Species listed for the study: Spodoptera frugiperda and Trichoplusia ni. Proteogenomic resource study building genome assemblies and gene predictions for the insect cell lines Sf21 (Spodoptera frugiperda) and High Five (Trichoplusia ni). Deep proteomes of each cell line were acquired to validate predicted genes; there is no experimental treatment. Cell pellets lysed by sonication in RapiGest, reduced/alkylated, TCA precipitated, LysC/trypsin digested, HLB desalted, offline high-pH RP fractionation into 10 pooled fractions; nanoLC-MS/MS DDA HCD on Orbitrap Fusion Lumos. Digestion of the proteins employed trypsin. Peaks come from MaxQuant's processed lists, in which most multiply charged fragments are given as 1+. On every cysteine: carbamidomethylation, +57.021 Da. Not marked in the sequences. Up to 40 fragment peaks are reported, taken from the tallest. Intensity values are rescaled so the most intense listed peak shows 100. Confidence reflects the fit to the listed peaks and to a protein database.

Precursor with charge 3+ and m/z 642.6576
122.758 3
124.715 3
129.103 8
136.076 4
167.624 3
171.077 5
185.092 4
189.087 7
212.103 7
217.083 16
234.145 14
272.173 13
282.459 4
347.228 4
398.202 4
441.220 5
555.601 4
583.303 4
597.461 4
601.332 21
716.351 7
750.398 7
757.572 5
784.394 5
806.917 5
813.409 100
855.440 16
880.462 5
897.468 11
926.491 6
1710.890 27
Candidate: TDPNTQTNKLPDSIEPR (90%)
PTMs: none
Precursor mass error: +1.0 ppm
Fragment ions:
189.087: a2
212.103: int(PN)
217.083: b2
272.173: y2
398.202: y7-H2O^2
601.332: y5
716.351: y6
806.917: y14^2
813.409: y7
855.440: y15^2
926.491: y8